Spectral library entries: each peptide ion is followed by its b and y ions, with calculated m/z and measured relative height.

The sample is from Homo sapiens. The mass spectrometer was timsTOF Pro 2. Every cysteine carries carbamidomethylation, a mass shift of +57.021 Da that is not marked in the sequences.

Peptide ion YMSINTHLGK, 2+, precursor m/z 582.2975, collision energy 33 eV
Peak: 295.111, Intensity: 33 b_2
Peak: 382.143, Intensity: 47 b_3
Peak: 454.277, Intensity: 26 y_4
Peak: 555.325, Intensity: 29 y_5
Peak: 669.368, Intensity: 31 y_6
Peak: 710.318, Intensity: 32 b_6
Peak: 782.452, Intensity: 26 y_7
Peak: 847.377, Intensity: 14 b_7
Peak: 869.484, Intensity: 100 y_8
Peak: 960.461, Intensity: 19 b_8
Peak: 1000.524, Intensity: 33 y_9

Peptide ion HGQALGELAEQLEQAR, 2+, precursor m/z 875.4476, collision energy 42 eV
Peak: 323.146, Intensity: 54 b_3
Peak: 374.215, Intensity: 52 y_3
Peak: 394.183, Intensity: 49 b_4
Peak: 503.257, Intensity: 57 y_4
Peak: 507.267, Intensity: 47 b_5
Peak: 564.289, Intensity: 51 b_6
Peak: 616.341, Intensity: 59 y_5
Peak: 693.331, Intensity: 56 b_7
Peak: 744.400, Intensity: 56 y_6
Peak: 806.416, Intensity: 42 b_8
Peak: 873.442, Intensity: 34 y_7
Peak: 877.453, Intensity: 100 b_9
Peak: 944.480, Intensity: 50 y_8
Peak: 1006.495, Intensity: 52 b_10
Peak: 1057.564, Intensity: 14 y_9
Peak: 1134.554, Intensity: 21 b_11
Peak: 1186.606, Intensity: 30 y_10
Peak: 1243.628, Intensity: 50 y_11
Peak: 1247.638, Intensity: 36 b_12
Peak: 1356.712, Intensity: 50 y_12
Peak: 1376.680, Intensity: 14 b_13
Peak: 1555.807, Intensity: 60 y_14
Peak: 1612.829, Intensity: 34 y_15

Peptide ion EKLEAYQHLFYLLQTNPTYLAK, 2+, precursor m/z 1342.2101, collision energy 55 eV
Peak: 371.229, Intensity: 60 b_3
Peak: 494.297, Intensity: 100 y_4
Peak: 500.271, Intensity: 70 b_4
Peak: 692.398, Intensity: 67 y_6
Peak: 806.441, Intensity: 67 y_7
Peak: 862.430, Intensity: 78 b_7
Peak: 907.488, Intensity: 76 y_8
Peak: 999.489, Intensity: 96 b_8
Peak: 1035.547, Intensity: 76 y_9
Peak: 1422.705, Intensity: 27 b_11

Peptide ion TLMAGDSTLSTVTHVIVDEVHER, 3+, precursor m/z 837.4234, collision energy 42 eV
Peak: 346.180, Intensity: 57 b_3
Peak: 417.217, Intensity: 21 b_4
Peak: 474.238, Intensity: 49 b_5
Peak: 667.347, Intensity: 64 y_11++
Peak: 669.331, Intensity: 33 y_5
Peak: 676.297, Intensity: 16 b_7
Peak: 767.405, Intensity: 95 y_13++
Peak: 777.345, Intensity: 38 b_8
Peak: 810.921, Intensity: 58 y_14++
Peak: 814.422, Intensity: 85 b_16++
Peak: 921.469, Intensity: 51 b_18++
Peak: 961.503, Intensity: 78 y_17++
Peak: 996.511, Intensity: 59 y_8
Peak: 1019.016, Intensity: 83 y_18++
Peak: 1047.527, Intensity: 100 y_19++
Peak: 1083.045, Intensity: 58 y_20++
Peak: 1148.566, Intensity: 55 y_21++

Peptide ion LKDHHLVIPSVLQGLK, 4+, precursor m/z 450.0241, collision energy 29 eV
Peak: 317.218, Intensity: 58 y_3
Peak: 372.711, Intensity: 63 b_6++
Peak: 421.261, Intensity: 61 y_8++
Peak: 422.245, Intensity: 100 b_7++
Peak: 445.277, Intensity: 42 y_4
Peak: 478.787, Intensity: 43 b_8++
Peak: 494.272, Intensity: 57 b_4
Peak: 527.314, Intensity: 76 b_9++
Peak: 558.361, Intensity: 88 y_5
Peak: 570.830, Intensity: 49 b_10++
Peak: 620.364, Intensity: 46 b_11++
Peak: 631.331, Intensity: 76 b_5
Peak: 657.429, Intensity: 98 y_6
Peak: 744.415, Intensity: 39 b_6
Peak: 744.461, Intensity: 14 y_7
Peak: 778.451, Intensity: 38 y_14++
Peak: 841.514, Intensity: 20 y_8
Peak: 843.484, Intensity: 65 b_7
Peak: 956.568, Intensity: 93 b_8
Peak: 1140.652, Intensity: 77 b_10

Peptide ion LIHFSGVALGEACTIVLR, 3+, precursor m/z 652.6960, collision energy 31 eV
Peak: 288.203, Intensity: 30 y_2
Peak: 364.234, Intensity: 25 b_3
Peak: 381.221, Intensity: 31 y_6++
Peak: 387.271, Intensity: 31 y_3
Peak: 416.739, Intensity: 23 y_7++
Peak: 469.777, Intensity: 21 b_9++
Peak: 481.260, Intensity: 17 y_8++
Peak: 498.287, Intensity: 33 b_10++
Peak: 500.355, Intensity: 20 y_4
Peak: 511.303, Intensity: 13 b_4
Peak: 562.809, Intensity: 48 b_11++
Peak: 566.313, Intensity: 24 y_10++
Peak: 598.327, Intensity: 32 b_12++
Peak: 598.335, Intensity: 21 b_5
Peak: 601.403, Intensity: 53 y_5
Peak: 655.356, Intensity: 27 b_6
Peak: 754.425, Intensity: 33 b_7
Peak: 761.434, Intensity: 82 y_6
Peak: 785.408, Intensity: 16 b_15++
Peak: 825.462, Intensity: 100 b_8
Peak: 832.471, Intensity: 58 y_7
Peak: 938.546, Intensity: 44 b_9
Peak: 961.514, Intensity: 21 y_8
Peak: 995.567, Intensity: 18 b_10
Peak: 1018.535, Intensity: 49 y_9
Peak: 1124.610, Intensity: 16 b_11
Peak: 1131.619, Intensity: 8 y_10
Peak: 1195.647, Intensity: 6 b_12

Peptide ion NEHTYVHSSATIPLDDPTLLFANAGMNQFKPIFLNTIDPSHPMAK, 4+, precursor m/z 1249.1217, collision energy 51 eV
Peak: 482.199, Intensity: 72 b_4
Peak: 528.231, Intensity: 96 b_9++
Peak: 548.776, Intensity: 86 y_10++
Peak: 563.749, Intensity: 43 b_10++
Peak: 583.302, Intensity: 50 y_5
Peak: 614.273, Intensity: 81 b_11++
Peak: 645.263, Intensity: 55 b_5
Peak: 670.815, Intensity: 60 b_12++
Peak: 744.331, Intensity: 58 b_6
Peak: 767.387, Intensity: 74 y_7
Peak: 775.884, Intensity: 86 b_14++
Peak: 881.390, Intensity: 58 b_7
Peak: 882.414, Intensity: 76 y_8
Peak: 890.910, Intensity: 100 b_16++
Peak: 968.422, Intensity: 62 b_8
Peak: 995.498, Intensity: 71 y_9
Peak: 1046.503, Intensity: 40 b_19++
Peak: 1096.546, Intensity: 38 y_10
Peak: 1099.575, Intensity: 81 y_19++
Peak: 1103.045, Intensity: 51 b_20++
Peak: 1165.095, Intensity: 8 y_20++
Peak: 1176.579, Intensity: 70 b_21++
Peak: 1210.589, Intensity: 64 y_11
Peak: 1212.098, Intensity: 67 b_22++
Peak: 1227.539, Intensity: 9 b_11
Peak: 1269.119, Intensity: 67 b_23++
Peak: 1286.146, Intensity: 87 y_23++
Peak: 1321.665, Intensity: 62 y_24++
Peak: 1340.623, Intensity: 76 b_12
Peak: 1395.199, Intensity: 7 y_25++

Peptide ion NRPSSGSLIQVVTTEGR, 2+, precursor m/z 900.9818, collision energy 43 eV
Peak: 271.151, Intensity: 65 b_2
Peak: 799.406, Intensity: 66 b_8
Peak: 912.490, Intensity: 100 b_9
Peak: 1040.548, Intensity: 40 b_10
Peak: 1238.685, Intensity: 21 b_12
Peak: 1259.695, Intensity: 87 y_12
Peak: 1530.812, Intensity: 70 y_15

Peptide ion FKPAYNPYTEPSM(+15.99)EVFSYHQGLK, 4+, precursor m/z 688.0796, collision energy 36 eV
Peak: 276.171, Intensity: 38 b_2
Peak: 317.218, Intensity: 39 y_3
Peak: 361.187, Intensity: 28 b_6++
Peak: 373.203, Intensity: 45 y_6++
Peak: 373.223, Intensity: 23 b_3
Peak: 409.713, Intensity: 31 b_7++
Peak: 416.719, Intensity: 43 y_7++
Peak: 445.277, Intensity: 31 y_4
Peak: 491.245, Intensity: 14 b_8++
Peak: 582.336, Intensity: 36 y_5
Peak: 604.309, Intensity: 25 y_10++
Peak: 606.290, Intensity: 11 b_10++
Peak: 607.324, Intensity: 44 b_5
Peak: 677.827, Intensity: 28 y_11++
Peak: 721.343, Intensity: 17 y_12++
Peak: 721.367, Intensity: 85 b_6
Peak: 745.399, Intensity: 52 y_6
Peak: 769.869, Intensity: 100 y_13++
Peak: 771.850, Intensity: 23 b_13++
Peak: 818.420, Intensity: 27 b_7
Peak: 832.431, Intensity: 27 y_7
Peak: 834.390, Intensity: 43 y_14++
Peak: 836.372, Intensity: 45 b_14++
Peak: 884.914, Intensity: 33 y_15++
Peak: 885.906, Intensity: 19 b_15++
Peak: 966.446, Intensity: 27 y_16++
Peak: 979.500, Intensity: 69 y_8
Peak: 981.483, Intensity: 20 b_8
Peak: 1014.972, Intensity: 20 y_17++
Peak: 1078.568, Intensity: 26 y_9
Peak: 1207.611, Intensity: 16 y_10
Peak: 1211.573, Intensity: 15 b_10
Peak: 1538.731, Intensity: 12 y_13

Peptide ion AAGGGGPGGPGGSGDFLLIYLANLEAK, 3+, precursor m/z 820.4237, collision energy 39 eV
Peak: 314.146, Intensity: 33 b_5
Peak: 347.193, Intensity: 33 y_3
Peak: 379.724, Intensity: 4 y_7++
Peak: 574.320, Intensity: 49 y_5
Peak: 582.263, Intensity: 27 b_9
Peak: 645.357, Intensity: 70 y_6
Peak: 736.337, Intensity: 30 b_11
Peak: 758.441, Intensity: 38 y_7
Peak: 921.504, Intensity: 26 y_8
Peak: 939.504, Intensity: 40 y_18++
Peak: 968.015, Intensity: 100 y_19++
Peak: 1034.588, Intensity: 55 y_9
Peak: 1052.439, Intensity: 41 b_15
Peak: 1073.563, Intensity: 19 y_22++
Peak: 1147.672, Intensity: 13 y_10
Peak: 1199.508, Intensity: 11 b_16
Peak: 1312.592, Intensity: 22 b_17
Peak: 1425.676, Intensity: 24 b_18

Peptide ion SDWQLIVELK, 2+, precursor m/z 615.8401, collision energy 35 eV
Peak: 260.197, Intensity: 37 y_2
Peak: 389.146, Intensity: 42 b_3
Peak: 389.239, Intensity: 17 y_3
Peak: 488.308, Intensity: 33 y_4
Peak: 517.204, Intensity: 52 b_4
Peak: 601.392, Intensity: 22 y_5
Peak: 630.288, Intensity: 29 b_5
Peak: 714.476, Intensity: 100 y_6
Peak: 842.441, Intensity: 25 b_7
Peak: 842.535, Intensity: 94 y_7
Peak: 1028.614, Intensity: 32 y_8

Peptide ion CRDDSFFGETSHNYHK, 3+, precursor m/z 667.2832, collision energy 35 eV
Peak: 284.172, Intensity: 36 y_2
Peak: 391.150, Intensity: 39 b_6++
Peak: 393.188, Intensity: 53 y_6++
Peak: 443.712, Intensity: 59 y_7++
Peak: 447.235, Intensity: 51 y_3
Peak: 493.195, Intensity: 97 b_8++
Peak: 508.233, Intensity: 48 y_8++
Peak: 536.744, Intensity: 56 y_9++
Peak: 547.193, Intensity: 33 b_4
Peak: 561.278, Intensity: 29 y_4
Peak: 634.225, Intensity: 54 b_5
Peak: 698.337, Intensity: 46 y_5
Peak: 720.286, Intensity: 32 b_12++
Peak: 777.307, Intensity: 80 b_13++
Peak: 781.293, Intensity: 49 b_6
Peak: 784.842, Intensity: 6 y_13++
Peak: 785.369, Intensity: 81 y_6
Peak: 858.839, Intensity: 100 b_14++
Peak: 886.417, Intensity: 32 y_7
Peak: 927.368, Intensity: 71 b_15++
Peak: 928.362, Intensity: 53 b_7
Peak: 985.383, Intensity: 25 b_8
Peak: 1015.459, Intensity: 55 y_8
Peak: 1072.481, Intensity: 60 y_9
Peak: 1114.426, Intensity: 18 b_9
Peak: 1302.505, Intensity: 6 b_11

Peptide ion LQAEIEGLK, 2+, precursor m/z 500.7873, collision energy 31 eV
Peak: 242.150, Intensity: 4 b_2
Peak: 260.197, Intensity: 7 y_2
Peak: 313.187, Intensity: 4 b_3
Peak: 317.218, Intensity: 15 y_3
Peak: 442.230, Intensity: 6 b_4
Peak: 446.261, Intensity: 11 y_4
Peak: 555.314, Intensity: 3 b_5
Peak: 559.345, Intensity: 28 y_5
Peak: 684.356, Intensity: 1 b_6
Peak: 688.388, Intensity: 12 y_6
Peak: 741.378, Intensity: 4 b_7
Peak: 759.425, Intensity: 100 y_7
Peak: 887.483, Intensity: 24 y_8